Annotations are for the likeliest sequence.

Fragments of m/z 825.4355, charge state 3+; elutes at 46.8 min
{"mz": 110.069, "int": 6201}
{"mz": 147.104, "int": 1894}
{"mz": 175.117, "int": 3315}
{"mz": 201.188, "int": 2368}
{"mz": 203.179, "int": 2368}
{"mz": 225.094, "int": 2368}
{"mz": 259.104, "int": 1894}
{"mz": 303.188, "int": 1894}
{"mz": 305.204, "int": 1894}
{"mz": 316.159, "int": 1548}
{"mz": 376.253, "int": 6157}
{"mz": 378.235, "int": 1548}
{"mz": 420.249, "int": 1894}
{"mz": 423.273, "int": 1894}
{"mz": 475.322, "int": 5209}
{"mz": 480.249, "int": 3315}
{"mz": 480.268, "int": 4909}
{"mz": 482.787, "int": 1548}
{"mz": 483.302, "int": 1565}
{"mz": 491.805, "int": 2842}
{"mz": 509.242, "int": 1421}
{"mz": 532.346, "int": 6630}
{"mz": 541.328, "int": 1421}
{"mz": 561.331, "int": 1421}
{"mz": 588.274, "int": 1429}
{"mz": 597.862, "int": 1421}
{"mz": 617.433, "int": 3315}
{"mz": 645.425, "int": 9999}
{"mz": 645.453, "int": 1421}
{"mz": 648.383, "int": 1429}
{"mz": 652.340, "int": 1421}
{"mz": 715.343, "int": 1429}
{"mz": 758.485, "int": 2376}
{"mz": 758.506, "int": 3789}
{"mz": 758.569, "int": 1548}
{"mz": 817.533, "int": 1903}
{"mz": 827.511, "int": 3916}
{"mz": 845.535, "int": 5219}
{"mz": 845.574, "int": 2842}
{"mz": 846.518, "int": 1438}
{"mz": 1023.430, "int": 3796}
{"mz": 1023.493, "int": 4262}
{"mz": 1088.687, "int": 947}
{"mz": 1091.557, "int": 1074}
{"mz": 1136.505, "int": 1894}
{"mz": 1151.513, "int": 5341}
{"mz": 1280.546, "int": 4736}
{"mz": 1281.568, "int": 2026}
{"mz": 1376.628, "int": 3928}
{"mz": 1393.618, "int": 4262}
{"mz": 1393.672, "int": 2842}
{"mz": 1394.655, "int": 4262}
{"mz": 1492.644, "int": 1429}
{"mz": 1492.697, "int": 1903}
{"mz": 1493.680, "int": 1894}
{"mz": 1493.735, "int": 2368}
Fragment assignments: Imm-H at 110.069 | y1 at 175.117 | b1 at 376.253 | b2 at 475.322 | y4 at 480.249 | b7(2+) at 491.805 | b3 at 532.346 | b8(2+) at 541.328 | b4 at 645.425 | b5 at 758.506 | b6 at 845.535 | y9 at 1023.430 | y10 at 1151.513 | y11 at 1280.546 | y12-NH3 at 1376.628 | y12 at 1393.618 | y13 at 1492.697
Best match: [+304.2054]-AVGLISHVLEQNQEGDAAYR
Posterior probability: 0.99
Runners-up: none close
Modified residues: an iTRAQ 8-plex tag on the N-terminus; Theoretical neutral mass: 2473.2868 Da; Source protein: AU RNA binding methylglutaconyl-CoA hydratase (AUH, A0ABI7WWN2); Residues: 250-269; Species: Felis catus; Order taken from the database: N12-D16, A17-Y19

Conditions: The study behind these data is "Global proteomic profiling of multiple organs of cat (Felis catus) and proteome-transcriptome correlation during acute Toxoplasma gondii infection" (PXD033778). The sample material stems from Felis catus. Experimental condition: time: 7 days post-infection. Digestion enzyme: trypsin. Instrument | TripleTOF 5600.